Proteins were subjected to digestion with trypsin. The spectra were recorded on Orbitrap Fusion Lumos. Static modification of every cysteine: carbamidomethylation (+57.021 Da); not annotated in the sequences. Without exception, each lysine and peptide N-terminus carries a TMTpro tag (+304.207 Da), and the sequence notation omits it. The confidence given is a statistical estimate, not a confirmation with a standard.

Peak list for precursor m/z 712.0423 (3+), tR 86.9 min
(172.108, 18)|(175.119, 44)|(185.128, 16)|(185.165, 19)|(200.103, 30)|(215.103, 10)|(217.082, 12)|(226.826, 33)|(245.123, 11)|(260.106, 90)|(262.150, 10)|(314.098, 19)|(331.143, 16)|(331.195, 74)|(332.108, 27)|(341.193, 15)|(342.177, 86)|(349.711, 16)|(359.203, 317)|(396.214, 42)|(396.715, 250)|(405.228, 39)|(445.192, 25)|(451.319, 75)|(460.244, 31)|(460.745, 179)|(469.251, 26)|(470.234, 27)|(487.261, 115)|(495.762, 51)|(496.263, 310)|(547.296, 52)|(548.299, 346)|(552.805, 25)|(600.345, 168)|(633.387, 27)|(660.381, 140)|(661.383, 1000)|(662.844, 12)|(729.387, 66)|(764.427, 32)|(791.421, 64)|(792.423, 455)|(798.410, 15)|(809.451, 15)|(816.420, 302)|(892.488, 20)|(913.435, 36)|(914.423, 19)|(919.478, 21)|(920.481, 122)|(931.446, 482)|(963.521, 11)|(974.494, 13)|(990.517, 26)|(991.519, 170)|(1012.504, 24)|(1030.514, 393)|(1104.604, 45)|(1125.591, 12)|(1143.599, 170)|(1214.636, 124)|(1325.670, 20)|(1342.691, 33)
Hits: {"GADLMQALVDSELQPSR": "very high"}
Modifications: only the fixed ones
Monoisotopic mass: 2133.1061 Da
Precursor error: -0.5 ppm
Bonds covered: 14 of 16
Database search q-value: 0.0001
Assigned peaks:
m/z 661.38: b4
m/z 931.45: y8
m/z 792.42: b5
m/z 1030.51: y9
m/z 548.30: b3
m/z 359.20: y3
m/z 816.42: y7
m/z 991.52: b7
m/z 1143.60: y10
m/z 600.35: y5
m/z 1214.64: y11
m/z 920.48: b6
m/z 487.26: y4
m/z 260.11: MQ internal
m/z 342.18: y3-NH3
m/z 729.39: y6
m/z 1104.60: b8
m/z 175.12: y1
m/z 913.44: y8-H2O
m/z 1342.69: y12
m/z 764.43: a5
m/z 200.10: QA internal
m/z 332.11: DSE internal
m/z 470.23: y4-NH3
m/z 633.39: a4
m/z 469.25: y4-H2O
m/z 445.19: DSEL internal
m/z 1012.50: y9-H2O
m/z 892.49: a6
m/z 1325.67: y12-NH3
m/z 314.10: DSE-H2O internal
m/z 914.42: y8-NH3
m/z 172.11: QA-CO internal
m/z 185.13: AL internal
m/z 331.14: MQA internal
m/z 341.19: y3-H2O
m/z 798.41: y7-H2O
m/z 974.49: b7-NH3
m/z 662.84: y12-H2O++
m/z 1125.59: y10-H2O
m/z 217.08: SE internal
m/z 245.12: y2-NH3
m/z 963.52: a7
m/z 215.10: VD internal
m/z 262.15: y2